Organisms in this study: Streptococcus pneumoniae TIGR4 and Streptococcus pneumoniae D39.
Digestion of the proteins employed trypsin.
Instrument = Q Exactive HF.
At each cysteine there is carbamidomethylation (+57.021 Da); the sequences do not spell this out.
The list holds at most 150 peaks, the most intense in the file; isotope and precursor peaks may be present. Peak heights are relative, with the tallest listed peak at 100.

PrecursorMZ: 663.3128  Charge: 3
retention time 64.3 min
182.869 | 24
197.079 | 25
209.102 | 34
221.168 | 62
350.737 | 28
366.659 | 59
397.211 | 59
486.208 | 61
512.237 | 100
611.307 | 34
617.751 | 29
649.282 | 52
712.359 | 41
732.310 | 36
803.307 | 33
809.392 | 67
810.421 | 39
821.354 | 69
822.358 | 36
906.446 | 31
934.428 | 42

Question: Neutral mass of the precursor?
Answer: 1986.917 Da = 3 × (m/z − 1.00728).

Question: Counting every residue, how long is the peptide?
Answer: It has 17 residues.

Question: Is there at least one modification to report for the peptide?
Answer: Yes. What should be reported: deamidation on N14.

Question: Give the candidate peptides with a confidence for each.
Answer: HAYNYTAIMNPTVN(deam)SYK
Confidence: confident, 98%

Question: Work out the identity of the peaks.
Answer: y3 = 397.211, y4 = 512.237, y5 = 611.307, y6 = 712.359, y7 = 809.392, b2 = 209.102, b4 = 486.208, b5 = 649.282, b7 = 821.354, b8 = 934.428, b6-H2O = 732.310, b6-H2O 2+ = 366.659, a8 = 906.446, b7 13C = 822.358

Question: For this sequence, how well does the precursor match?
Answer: The theoretical value, m/z 663.3121, yields a relative error of +1.0 ppm.